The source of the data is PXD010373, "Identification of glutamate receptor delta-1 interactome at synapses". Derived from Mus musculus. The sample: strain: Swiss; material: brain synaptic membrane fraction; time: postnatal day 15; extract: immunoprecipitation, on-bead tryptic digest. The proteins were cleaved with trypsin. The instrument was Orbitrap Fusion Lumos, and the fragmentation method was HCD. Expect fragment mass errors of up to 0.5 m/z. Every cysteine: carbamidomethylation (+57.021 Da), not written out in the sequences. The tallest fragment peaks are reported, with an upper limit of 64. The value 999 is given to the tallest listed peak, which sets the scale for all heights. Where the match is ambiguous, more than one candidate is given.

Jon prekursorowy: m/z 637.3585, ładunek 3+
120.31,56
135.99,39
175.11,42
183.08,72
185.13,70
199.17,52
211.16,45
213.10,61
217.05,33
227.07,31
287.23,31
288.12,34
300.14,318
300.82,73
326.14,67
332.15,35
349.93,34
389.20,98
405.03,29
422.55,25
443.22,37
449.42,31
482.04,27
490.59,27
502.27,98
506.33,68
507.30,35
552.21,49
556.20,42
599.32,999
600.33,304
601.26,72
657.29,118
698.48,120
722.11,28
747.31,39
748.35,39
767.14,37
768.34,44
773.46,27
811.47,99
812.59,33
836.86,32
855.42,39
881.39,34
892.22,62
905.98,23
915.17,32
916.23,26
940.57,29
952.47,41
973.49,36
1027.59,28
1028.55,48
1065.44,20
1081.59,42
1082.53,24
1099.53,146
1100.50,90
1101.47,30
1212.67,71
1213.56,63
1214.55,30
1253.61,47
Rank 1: LAFPDLPESELVPLITR
Certainty: 99%
Modifications: none; Formula: C89H144N20O26; Matched intensity: 62%; Backbone bonds with an ion: 11 of 16; Protein: Arf-GAP with dual PH domain-containing protein 2 (Adap2, Q8R2V5); Position in protein: 238-254; Measured neutral mass: 1909.054 Da; Order not shown by the fragments: L1-A2, P4-L6, P7-E8, I15-T16
Peak annotations:
120.31,56 ?
135.99,39 ?
175.11,42 y1
183.08,72 ?
185.13,70 b2
199.17,52 ?
211.16,45 ?
213.10,61 ?
217.05,33 ?
227.07,31 ?
287.23,31 ?
288.12,34 ?
300.14,318 y5^2
300.82,73 ?
326.14,67 ?
332.15,35 b3
349.93,34 ?
389.20,98 y3
405.03,29 ?
422.55,25 ?
443.22,37 ?
449.42,31 ?
482.04,27 ?
490.59,27 ?
502.27,98 y4
506.33,68 ?
507.30,35 ?
552.21,49 ?
556.20,42 ?
599.32,999 y5
600.33,304 y5 M+1
601.26,72 ?
657.29,118 b6
698.48,120 y6
722.11,28 ?
747.31,39 ?
748.35,39 ?
767.14,37 ?
768.34,44 ?
773.46,27 ?
811.47,99 y7
812.59,33 y7 M+1
836.86,32 ?
855.42,39 ?
881.39,34 ?
892.22,62 ?
905.98,23 ?
915.17,32 ?
916.23,26 ?
940.57,29 y8
952.47,41 b9-H2O
973.49,36 ?
1027.59,28 y9
1028.55,48 ?
1065.44,20 ?
1081.59,42 ?
1082.53,24 ?
1099.53,146 b10
1100.50,90 b10 M+1
1101.47,30 ?
1212.67,71 b11
1213.56,63 b11 M+1
1214.55,30 ?
1253.61,47 y11